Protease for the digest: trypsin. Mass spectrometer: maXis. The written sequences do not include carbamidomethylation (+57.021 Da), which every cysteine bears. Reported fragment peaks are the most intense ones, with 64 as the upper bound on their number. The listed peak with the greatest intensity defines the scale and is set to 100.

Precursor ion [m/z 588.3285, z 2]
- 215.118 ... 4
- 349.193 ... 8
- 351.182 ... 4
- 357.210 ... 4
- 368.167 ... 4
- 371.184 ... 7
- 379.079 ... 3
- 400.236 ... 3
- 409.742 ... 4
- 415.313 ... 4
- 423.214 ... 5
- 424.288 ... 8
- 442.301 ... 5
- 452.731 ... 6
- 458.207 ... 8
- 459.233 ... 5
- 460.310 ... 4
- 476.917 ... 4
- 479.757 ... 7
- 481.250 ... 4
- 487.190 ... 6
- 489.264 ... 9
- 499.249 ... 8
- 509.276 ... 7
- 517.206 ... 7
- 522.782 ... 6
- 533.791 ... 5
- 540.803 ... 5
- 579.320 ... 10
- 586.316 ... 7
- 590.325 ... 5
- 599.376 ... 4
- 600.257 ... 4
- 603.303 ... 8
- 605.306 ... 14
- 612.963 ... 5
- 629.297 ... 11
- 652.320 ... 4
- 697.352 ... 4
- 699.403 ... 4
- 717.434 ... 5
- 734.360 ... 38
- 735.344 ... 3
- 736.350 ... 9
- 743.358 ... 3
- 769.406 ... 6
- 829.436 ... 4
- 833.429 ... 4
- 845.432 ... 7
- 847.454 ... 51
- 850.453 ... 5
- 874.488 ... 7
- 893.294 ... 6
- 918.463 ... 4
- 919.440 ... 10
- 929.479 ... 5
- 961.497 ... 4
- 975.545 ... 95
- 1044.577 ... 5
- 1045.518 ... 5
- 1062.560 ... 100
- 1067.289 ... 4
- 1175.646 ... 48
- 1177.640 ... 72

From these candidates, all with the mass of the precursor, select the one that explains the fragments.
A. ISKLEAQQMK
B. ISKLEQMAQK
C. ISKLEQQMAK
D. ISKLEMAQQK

C; ISKLEQQMAK. How many b and y ions match? 5 for A, 6 for B, 8 for C and 5 for D.

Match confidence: 99%
Marked peaks: 1062.56 (y9); 975.55 (y8); 1175.65 (prec); 734.36 (y6); 605.31 (y5); 579.32 (prec-H2O++); 349.19 (y3); 499.25 (int LEQQ); 424.29 (b4-H2O); 517.21 (int EQQM); 479.76 (b8++); 522.78 (y9-H2O++); 442.30 (b4); 1045.52 (y9-NH3); 699.40 (b6); 829.44 (y7-H2O)